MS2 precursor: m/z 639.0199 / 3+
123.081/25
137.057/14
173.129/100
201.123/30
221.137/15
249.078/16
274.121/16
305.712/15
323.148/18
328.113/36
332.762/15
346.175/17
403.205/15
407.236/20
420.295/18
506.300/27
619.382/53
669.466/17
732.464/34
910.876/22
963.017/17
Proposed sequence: SIIDSNIPDDILIVM(ox)IK - 0.90
Mods: oxidation on M15
Molecular formula: C85H147N19O28S
Monoisotopic mass: 1914.0384 Da
Precursor error: -0.3 ppm
Share of listed intensity explained: 55%
Bond coverage: 5 of 16
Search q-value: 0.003
Protein match: Na(+)/H(+) antiporter (CD630_36160, Q181L8)
Residues: 423-439
Protein's organism: Clostridioides difficile
Precursor neutral mass: 1914.038 Da
Order not fixed by the main ion series: S1-I2, I3-I11, M15-K17
Peak assignments: 173.129 a2 | 201.123 b2 | 328.113 internal PDD | 407.236 y3 | 506.300 y4 | 619.382 y5 | 732.464 y6

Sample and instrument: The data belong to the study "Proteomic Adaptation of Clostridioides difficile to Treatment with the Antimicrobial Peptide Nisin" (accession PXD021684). Biological source: Clostridioides difficile 630. Sample details: strain: 630Δerm; genotype: wild type; material: cells; medium: brain heart infusion; treatment: none (control, before nisin); time: 0 min; extract: membrane fraction; method: Q Exactive, top10 DDA. Protease: trypsin. For these spectra the fragmentation method was HCD.